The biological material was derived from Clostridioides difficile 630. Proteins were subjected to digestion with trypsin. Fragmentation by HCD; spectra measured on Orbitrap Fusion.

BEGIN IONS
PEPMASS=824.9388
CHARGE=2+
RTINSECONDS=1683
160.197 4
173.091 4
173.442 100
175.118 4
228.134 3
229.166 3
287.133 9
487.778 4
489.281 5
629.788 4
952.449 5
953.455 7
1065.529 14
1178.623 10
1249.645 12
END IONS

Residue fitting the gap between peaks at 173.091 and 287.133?
The residue mass of asparagine (N) is 114.043, which matches the gap of 114.042.

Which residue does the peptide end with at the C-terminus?
R = arginine.

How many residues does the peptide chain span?
The peptide has 15 residues.

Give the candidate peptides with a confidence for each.
TANIALLNYADGEKR 99%

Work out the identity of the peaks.
173.091	b_2
175.118	y_1
287.133	b_3
489.281	y_4
952.449	y_8
1065.529	y_9
1178.623	y_10
1249.645	y_11

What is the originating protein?
Large ribosomal subunit protein uL2 (rplB, Q18CG3), residues 88 to 102.

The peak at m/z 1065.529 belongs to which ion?
The identity of the m/z 1065.529 peak is y_9: the last 9 residues (LNYADGEKR), charge 1+.

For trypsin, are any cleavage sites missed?
Yes; the enzyme missed 1, after K14.